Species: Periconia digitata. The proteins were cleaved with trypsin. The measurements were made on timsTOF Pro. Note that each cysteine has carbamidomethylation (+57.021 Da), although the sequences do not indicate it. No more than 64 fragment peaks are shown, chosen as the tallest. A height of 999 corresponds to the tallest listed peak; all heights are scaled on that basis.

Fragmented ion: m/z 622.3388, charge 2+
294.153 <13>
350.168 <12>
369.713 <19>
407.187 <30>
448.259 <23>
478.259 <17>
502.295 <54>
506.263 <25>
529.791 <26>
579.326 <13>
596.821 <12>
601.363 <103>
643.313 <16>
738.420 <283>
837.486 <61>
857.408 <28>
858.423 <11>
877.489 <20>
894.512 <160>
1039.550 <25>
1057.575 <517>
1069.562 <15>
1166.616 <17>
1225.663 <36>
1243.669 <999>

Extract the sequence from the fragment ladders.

Converting the precursor at m/z 622.3388 (2+) to neutral mass gives 1242.663 Da.

Start at 19.018 (water plus a proton) and follow the y series from the C-terminus:
y? 502.295: +483.277 = an unresolved gap
y? 601.363: +99.068 = V
y? 738.420: +137.057 = H
y? 837.486: +99.066 = V
y? 894.512: +57.026 = G
y? 1057.575: +163.063 = Y
Going from the last y ion to the whole peptide (MH+): 186.10 = a mass that would fit W, or S + V

Stepping through the b ions from the N-terminus, beginning from a proton (1.007):
b? 350.168: +349.161 = a mass that would fit W + Y
b? 407.187: +57.019 = G
b? 506.263: +99.076 = V
b? 643.313: +137.050 = H
b? 857.408: +214.095 = a mass that would fit D + V
b? 1069.562: +212.154 = a mass that would fit L/I + V
End of the b ladder to MH+ - H2O: 156.10 = R

b 857.408 plus y 502.295 differs from the neutral mass plus two protons by 115.03 = D

From these steps alone: [gap 186.10]YGVHVD[gap 212.154]R.

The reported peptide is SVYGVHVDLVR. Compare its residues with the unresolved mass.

- SV: calculated 186.100, observed 186.10
- LV: calculated 212.152, observed 212.154
Total: 1242.672 Da calculated, 1242.663 Da from the precursor.

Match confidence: 99%
Assigned peaks: [(1243.67, "p"), (1057.58, "y9"), (738.42, "y6"), (894.51, "y8"), (601.36, "y5"), (837.49, "y7"), (502.30, "y4"), (407.19, "b4"), (857.41, "b8"), (506.26, "b5"), (1039.55, "y9-18"), (877.49, "y8-17"), (369.71, "y6^2"), (478.26, "a5"), (643.31, "b6"), (1069.56, "b10"), (294.15, "internal GVH"), (350.17, "b3")]